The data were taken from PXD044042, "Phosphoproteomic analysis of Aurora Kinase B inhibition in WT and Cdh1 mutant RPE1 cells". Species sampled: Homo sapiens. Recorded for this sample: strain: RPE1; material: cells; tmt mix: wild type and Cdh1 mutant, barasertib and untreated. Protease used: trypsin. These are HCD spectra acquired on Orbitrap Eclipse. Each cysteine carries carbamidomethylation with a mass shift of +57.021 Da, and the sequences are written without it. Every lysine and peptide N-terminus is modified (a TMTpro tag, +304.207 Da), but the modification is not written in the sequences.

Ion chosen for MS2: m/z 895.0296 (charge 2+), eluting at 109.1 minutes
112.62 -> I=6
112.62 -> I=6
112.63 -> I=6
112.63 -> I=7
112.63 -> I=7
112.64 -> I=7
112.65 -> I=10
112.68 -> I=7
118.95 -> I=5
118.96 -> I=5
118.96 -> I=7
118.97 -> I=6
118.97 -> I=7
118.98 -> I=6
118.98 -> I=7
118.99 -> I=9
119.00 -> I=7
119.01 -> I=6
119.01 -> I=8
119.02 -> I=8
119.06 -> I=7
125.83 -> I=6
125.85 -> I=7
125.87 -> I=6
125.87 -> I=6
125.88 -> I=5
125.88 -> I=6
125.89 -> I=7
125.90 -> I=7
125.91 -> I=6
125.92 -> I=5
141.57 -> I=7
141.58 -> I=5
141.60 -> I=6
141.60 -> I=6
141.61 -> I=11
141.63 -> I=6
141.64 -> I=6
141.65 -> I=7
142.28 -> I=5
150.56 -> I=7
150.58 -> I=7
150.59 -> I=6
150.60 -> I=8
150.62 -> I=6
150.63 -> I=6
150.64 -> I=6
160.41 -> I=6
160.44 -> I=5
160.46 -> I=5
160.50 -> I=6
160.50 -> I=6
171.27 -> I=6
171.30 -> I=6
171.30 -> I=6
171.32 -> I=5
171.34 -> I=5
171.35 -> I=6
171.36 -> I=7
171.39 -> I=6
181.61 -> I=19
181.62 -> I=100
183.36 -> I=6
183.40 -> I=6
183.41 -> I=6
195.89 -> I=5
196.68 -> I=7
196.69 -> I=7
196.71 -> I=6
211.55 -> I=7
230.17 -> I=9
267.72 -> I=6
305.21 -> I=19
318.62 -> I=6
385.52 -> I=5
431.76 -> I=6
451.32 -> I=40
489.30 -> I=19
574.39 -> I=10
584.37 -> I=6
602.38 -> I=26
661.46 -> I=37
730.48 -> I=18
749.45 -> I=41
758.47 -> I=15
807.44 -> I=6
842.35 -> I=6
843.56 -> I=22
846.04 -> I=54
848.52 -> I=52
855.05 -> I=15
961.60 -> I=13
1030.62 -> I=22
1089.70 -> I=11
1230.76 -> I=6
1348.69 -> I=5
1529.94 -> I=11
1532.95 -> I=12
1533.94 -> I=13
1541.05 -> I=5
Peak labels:
451.32 y(1)+ +K
661.46 y(3)+ +PI
489.30 b(2)+ +PS
602.38 b(3)+ +L
749.45 b(4)+ +F
848.52 b(5)+ +V
961.60 b(6)+ +L
730.48 y(4)-H3PO4+
843.56 y(5)-H3PO4+
1089.70 y(7)-H3PO4+
584.37 b(3)-H2O+
1030.62 b(7)-H3PO4+
574.39 a(3)+
846.04 precursor-H3PO4++
305.21 intact tag
Suggested sequence: PSLFVLS(ph)PIK
Certainty: 99%
Modifications: phosphorylation on S7
Molecular formula: C70[13C]14H140N13[15N]4O22P
Calculated monoisotopic mass: 1788.0448 Da
Error: -0.1 ppm
Backbone bonds with an ion: 7 of 9
From protein: Synaptopodin (SYNPO, Q8N3V7)
Position in protein: 813-822
Measured neutral mass: 1788.045 Da
Residues the ladder does not order: P1-S2, P8-I9